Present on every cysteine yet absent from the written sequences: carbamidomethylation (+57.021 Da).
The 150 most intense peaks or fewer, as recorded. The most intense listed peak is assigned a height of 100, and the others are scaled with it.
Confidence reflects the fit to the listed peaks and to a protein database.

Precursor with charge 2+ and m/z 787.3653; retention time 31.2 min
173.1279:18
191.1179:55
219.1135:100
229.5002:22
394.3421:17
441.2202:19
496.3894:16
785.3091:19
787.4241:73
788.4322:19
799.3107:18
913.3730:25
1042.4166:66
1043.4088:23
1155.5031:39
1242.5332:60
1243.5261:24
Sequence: FALSIENDNEYMK (confident)
PTMs: none | Formula: C69H104N16O24S | Theoretical neutral mass: 1572.7130 Da | Mass error: +1.9 ppm | Backbone bonds with an ion: 6 of 12
Explained peaks:
m/z 191.1179: a2
m/z 219.1135: b2
m/z 441.2202: y3
m/z 913.3730: y7
m/z 1042.4166: y8
m/z 1155.5031: y9
m/z 1242.5332: y10
m/z 1243.5261: y10 isotope

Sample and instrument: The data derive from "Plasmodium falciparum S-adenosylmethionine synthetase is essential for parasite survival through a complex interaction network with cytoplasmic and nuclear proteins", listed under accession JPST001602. Conditions of this sample: organism: Plasmodium falciparum; strain: NF54; extract: streptavidin pull-down of biotinylated proteins; method: nanoLC-MS/MS Orbitrap Exploris 480 DDA positive mode. The proteins were cleaved with trypsin. Acquired with HCD fragmentation.